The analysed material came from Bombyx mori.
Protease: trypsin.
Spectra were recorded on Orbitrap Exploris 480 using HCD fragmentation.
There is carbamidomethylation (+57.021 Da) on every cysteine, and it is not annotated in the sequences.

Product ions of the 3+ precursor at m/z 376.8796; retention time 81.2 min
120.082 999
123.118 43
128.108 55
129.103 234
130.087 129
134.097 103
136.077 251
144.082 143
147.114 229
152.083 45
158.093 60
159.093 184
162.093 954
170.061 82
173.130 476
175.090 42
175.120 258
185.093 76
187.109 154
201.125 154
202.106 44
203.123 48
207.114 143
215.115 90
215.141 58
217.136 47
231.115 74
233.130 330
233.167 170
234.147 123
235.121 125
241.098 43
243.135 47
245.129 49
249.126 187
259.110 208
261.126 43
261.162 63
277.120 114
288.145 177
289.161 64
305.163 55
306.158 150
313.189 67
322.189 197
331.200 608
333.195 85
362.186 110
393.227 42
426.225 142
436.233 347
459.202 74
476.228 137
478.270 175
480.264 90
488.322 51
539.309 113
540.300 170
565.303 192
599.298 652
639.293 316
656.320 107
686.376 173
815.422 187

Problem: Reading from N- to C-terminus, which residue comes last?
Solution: Arginine [R].

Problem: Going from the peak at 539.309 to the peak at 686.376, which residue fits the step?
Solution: The separation is 147.067, consistent with phenylalanine (F) at residue mass 147.068.

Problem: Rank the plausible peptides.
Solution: LSLEFLHNR, secure, 99%

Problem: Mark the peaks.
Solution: 175.120 -> y1; 289.161 -> y2; 426.225 -> y3; 539.309 -> y4; 686.376 -> y5; 815.422 -> y6; 201.125 -> b2; 158.093 -> y1-NH3; 173.130 -> a2; 120.082 -> immonium F

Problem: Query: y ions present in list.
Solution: y1, y2, y3, y4, y5 and y6.

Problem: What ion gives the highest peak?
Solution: The annotation at m/z 120.082 is immonium F, which stands for the immonium ion of phenylalanine.

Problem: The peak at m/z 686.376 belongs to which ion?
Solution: The annotation at m/z 686.376 is y5, which stands for the last 5 residues (FLHNR), charge 1+.